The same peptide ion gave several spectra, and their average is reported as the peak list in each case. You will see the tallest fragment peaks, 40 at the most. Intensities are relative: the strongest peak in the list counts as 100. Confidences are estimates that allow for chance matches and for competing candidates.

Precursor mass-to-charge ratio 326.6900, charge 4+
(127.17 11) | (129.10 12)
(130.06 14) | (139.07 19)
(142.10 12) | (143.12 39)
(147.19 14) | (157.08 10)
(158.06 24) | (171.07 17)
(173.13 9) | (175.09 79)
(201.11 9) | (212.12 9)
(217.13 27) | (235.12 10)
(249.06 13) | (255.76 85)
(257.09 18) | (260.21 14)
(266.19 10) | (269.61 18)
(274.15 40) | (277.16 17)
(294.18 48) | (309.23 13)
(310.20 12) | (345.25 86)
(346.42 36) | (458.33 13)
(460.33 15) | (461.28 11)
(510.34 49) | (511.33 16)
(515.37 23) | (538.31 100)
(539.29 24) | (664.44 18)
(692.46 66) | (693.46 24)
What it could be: {"RHPFPGPGLAVR": "99%"}
Mods: none
Chemical formula: C60H94N20O13
Calculated mass: 1302.7309 Da
Intensity explained: 60%
Fragment matches: b4 (538.31), y3 (345.25), y1 (175.09), b6 (692.46), a4 (510.34), b2 (294.18), y2 (274.15), b4 isotope (539.29), y1-NH3 (158.06), b6 isotope (693.46), y5 (515.37), b4^2 (269.61), b2-NH3 (277.16), y4 (458.33), a1 (129.10), y1-H2O (157.08), a2 (266.19), y3^2 (173.13)

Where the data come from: Origin (species): Zea mays. MS/MS fragmentation: HCD. Fragment masses are of low resolution, good to about 0.5 m/z.